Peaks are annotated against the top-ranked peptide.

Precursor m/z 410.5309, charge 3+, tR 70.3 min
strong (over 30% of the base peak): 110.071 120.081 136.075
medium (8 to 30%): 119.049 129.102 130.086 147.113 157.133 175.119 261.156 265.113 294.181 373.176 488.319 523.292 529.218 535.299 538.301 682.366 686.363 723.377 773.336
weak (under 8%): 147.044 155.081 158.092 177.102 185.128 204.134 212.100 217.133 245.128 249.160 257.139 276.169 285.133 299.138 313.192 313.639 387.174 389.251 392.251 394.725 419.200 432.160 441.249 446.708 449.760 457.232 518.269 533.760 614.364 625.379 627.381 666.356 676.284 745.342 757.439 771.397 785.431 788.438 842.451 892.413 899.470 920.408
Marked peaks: imm F 120.081 | y1-H2O 129.102 | y1-NH3 130.086 | imm Y 136.075 | y1 147.113 | y2-H2O 276.169 | y2 294.181 | y3 441.249 | internal PC(+57.02)RD 529.218 | y8++ 533.760 | y4 538.301 | internal PC(+57.02)RDPF 773.336
Candidates, best first:
1. YPC(+57.02)RDPFFK (0.99)
Modified residues: carbamidomethylation on C3
Calculated monoisotopic mass: 1228.5699 Da
Precursor error: +0.8 ppm
Bond coverage: 5 of 8
From protein: Presequence protease, mitochondrial (Pitrm1, Q8K411)
Observed mass: 1228.571 Da
Residues whose order the peaks leave open: P2-D5

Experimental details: Sample species: Mus musculus. The protein sample was treated with trypsin for digestion. Mass spectrometer Orbitrap Exploris 480, fragmentation HCD.